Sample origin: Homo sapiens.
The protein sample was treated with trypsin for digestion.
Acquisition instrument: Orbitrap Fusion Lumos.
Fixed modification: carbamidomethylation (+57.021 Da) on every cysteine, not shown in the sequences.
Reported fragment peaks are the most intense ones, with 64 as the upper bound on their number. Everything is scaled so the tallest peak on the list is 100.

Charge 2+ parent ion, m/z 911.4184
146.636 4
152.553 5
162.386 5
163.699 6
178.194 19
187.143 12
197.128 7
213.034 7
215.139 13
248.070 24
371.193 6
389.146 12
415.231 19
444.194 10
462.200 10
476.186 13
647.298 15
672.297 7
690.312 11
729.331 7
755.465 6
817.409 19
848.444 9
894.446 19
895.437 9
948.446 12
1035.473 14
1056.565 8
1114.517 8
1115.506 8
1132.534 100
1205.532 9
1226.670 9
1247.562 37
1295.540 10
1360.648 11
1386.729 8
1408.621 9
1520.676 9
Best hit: LTSCIDPSMGLNEEQK
Assignment confidence: 0.99
Mods: only the fixed ones
Theoretical neutral mass: 1820.8285 Da
Mass error: -3.4 ppm
Bond coverage: 9 of 15
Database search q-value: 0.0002
Measured neutral mass: 1820.822 Da
Peptide ends: one end was not made by the enzyme
Peak identities:
146.636 4 ?
152.553 5 ?
162.386 5 ?
163.699 6 ?
178.194 19 ?
187.143 12 a2
197.128 7 b2-H2O
213.034 7 ?
215.139 13 b2
248.070 24 SC internal
371.193 6 ?
389.146 12 CID internal
415.231 19 ?
444.194 10 b4-H2O
462.200 10 b4
476.186 13 ?
647.298 15 y5
672.297 7 b6-H2O
690.312 11 b6
729.331 7 ?
755.465 6 ?
817.409 19 y7
848.444 9 ?
894.446 19 ?
895.437 9 ?
948.446 12 y8
1035.473 14 y9
1056.565 8 ?
1114.517 8 y10-H2O
1115.506 8 y10-NH3
1132.534 100 y10
1205.532 9 ?
1226.670 9 ?
1247.562 37 y11
1295.540 10 ?
1360.648 11 y12
1386.729 8 ?
1408.621 9 ?
1520.676 9 y13